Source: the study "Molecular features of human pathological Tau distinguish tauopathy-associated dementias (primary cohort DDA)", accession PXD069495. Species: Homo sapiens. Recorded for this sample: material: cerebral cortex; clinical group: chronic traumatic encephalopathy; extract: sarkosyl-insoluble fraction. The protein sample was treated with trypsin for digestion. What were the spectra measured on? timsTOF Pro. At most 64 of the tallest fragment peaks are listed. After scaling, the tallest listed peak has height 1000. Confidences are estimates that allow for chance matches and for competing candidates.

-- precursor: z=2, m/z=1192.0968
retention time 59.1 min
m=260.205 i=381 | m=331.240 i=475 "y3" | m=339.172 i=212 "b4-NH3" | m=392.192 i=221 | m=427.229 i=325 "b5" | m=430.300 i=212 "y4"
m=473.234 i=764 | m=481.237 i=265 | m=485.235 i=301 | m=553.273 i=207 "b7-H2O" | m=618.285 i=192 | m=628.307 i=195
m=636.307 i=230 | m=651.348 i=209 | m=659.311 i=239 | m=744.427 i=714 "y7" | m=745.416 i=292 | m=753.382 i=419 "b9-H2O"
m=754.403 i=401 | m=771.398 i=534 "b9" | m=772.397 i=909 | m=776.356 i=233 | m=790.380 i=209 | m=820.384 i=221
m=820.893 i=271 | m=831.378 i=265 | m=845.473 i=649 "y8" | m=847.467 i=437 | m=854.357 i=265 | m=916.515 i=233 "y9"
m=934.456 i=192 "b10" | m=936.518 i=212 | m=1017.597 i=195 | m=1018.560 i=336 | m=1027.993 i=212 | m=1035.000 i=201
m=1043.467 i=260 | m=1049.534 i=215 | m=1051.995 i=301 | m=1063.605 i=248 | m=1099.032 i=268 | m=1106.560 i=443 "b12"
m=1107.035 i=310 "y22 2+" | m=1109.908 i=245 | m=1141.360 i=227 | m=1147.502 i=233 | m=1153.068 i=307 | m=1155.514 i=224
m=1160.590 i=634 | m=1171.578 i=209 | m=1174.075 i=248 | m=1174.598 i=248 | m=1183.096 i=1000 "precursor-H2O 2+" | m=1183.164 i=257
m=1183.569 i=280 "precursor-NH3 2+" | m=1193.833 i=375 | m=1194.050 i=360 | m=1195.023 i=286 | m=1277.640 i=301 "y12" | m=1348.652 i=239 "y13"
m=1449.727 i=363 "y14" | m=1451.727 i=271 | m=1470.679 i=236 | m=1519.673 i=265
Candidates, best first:
* IGQGASGTVYTAM[Oxidation]DVATGQEVAIK | 0.90
Formula: C101H167N27O37S | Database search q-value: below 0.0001 | Species: Homo sapiens | Neutral mass: 2382.179 Da